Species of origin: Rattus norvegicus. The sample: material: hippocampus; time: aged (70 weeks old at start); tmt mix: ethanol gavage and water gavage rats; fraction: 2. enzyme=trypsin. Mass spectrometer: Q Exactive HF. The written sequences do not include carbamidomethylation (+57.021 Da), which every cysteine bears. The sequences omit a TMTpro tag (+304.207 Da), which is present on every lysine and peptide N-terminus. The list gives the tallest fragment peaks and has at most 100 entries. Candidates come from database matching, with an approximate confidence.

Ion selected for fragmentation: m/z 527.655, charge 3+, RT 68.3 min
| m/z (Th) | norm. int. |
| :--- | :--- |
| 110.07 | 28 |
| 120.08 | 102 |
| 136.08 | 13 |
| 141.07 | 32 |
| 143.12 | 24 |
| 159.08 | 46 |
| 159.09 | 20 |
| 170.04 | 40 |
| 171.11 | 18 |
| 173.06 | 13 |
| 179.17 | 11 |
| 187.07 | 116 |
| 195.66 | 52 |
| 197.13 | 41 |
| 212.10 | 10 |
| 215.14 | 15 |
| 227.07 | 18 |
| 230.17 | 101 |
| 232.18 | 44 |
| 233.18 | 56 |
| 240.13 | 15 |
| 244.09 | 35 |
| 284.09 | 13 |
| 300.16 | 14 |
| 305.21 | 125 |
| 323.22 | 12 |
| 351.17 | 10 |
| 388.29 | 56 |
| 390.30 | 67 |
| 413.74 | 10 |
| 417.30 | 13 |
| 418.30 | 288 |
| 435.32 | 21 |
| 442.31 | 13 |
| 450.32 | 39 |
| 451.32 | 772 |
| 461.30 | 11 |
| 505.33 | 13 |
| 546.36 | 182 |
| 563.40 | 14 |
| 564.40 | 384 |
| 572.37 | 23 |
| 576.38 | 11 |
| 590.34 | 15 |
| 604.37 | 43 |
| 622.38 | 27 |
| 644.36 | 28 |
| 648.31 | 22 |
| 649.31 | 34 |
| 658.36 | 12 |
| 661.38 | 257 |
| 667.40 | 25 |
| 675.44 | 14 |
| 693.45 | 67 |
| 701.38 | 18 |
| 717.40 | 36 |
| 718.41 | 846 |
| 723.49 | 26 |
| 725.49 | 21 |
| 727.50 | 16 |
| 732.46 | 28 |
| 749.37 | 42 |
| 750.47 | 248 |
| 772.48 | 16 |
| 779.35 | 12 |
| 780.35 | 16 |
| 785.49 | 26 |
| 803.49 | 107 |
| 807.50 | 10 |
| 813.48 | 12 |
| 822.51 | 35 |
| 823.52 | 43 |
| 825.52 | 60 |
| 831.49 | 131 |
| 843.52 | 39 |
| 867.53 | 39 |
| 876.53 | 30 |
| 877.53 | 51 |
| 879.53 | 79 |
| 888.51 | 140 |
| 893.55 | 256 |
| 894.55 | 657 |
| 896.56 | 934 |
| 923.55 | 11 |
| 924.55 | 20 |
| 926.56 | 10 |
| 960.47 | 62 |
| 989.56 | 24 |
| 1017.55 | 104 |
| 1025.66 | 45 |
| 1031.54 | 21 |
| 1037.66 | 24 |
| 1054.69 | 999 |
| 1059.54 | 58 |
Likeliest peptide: IQDGLGELK
Confidence: 99%
Mods: only the fixed ones
Elemental formula: C58[13C]14H123N13[15N]4O21
Backbone bonds with an ion: 8 of 8
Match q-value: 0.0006
Measured neutral mass: 1579.943 Da
Peaks accounted for:
b4 718.41
y1 451.32
y2 564.40
b1 418.30
b3 661.38
y4 750.47
b2 546.36
b6 888.51
b5 831.49
cleaved tag 305.21
internal GE 187.07
a5 803.49
b7 1017.55
a1 390.30
y3 693.45
internal GE-CO 159.08
internal QD 244.09
y4-H2O 732.46
b3-NH3 644.36
a7 989.56
internal GL-CO 143.12
internal GL 171.11
b4-NH3 701.38
y3-H2O 675.44
internal LGE 300.16
internal DG 173.06
b5-H2O 813.48